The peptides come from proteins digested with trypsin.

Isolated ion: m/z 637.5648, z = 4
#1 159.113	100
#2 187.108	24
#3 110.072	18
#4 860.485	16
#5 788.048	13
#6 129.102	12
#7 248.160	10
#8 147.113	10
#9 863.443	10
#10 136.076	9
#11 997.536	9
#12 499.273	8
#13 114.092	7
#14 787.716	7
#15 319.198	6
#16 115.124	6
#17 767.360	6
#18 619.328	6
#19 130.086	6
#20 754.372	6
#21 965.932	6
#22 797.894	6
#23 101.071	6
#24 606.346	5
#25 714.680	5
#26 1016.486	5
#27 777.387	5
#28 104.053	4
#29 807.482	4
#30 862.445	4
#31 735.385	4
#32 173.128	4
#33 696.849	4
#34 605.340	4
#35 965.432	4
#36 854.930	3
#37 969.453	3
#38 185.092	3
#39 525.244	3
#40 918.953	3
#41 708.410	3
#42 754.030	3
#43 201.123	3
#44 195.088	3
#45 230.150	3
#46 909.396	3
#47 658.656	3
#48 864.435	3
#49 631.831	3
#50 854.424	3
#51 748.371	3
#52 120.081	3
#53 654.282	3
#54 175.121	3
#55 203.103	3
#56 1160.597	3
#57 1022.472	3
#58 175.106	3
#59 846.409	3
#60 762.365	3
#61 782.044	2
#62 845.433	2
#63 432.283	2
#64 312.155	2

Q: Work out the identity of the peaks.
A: Imm-Q at 101.071; Imm-M at 104.053; Imm-H at 110.072; y1-H2O at 129.102; y1-NH3 at 130.086; Imm-Y at 136.076; y1 at 147.113; a2 at 159.113; int VT-CO at 173.128; int TT-CO at 175.106; int TT-H2O at 185.092; b2 at 187.108; int GH at 195.088; int VT at 201.123; int TT at 203.103; y2-H2O at 230.150; y2 at 248.160; y3 at 319.198; y4 at 432.283; y10++ at 499.273; y18+++ at 658.656; y13++ at 696.849; y21+++ at 754.030; y21+++ M+1 at 754.372; y14++ at 762.365; b22+++ at 767.360; y22+++ at 787.716; y22+++ M+1 at 788.048; y15++ at 797.894; y16-H2O++ at 845.433; y16++ at 854.424; y16++ M+1 at 854.930; y9 at 860.485; y17++ at 918.953; y10 at 997.536; y11 at 1160.597

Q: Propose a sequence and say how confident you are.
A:
1) SVTTQGHELAMMTYHGNSGLLATK (prob. 0.99)

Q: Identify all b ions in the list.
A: b2 and b22.

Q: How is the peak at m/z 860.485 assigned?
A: The peak at m/z 860.485 is assigned to y9, which represents the last 9 residues (GNSGLLATK), charge 1+.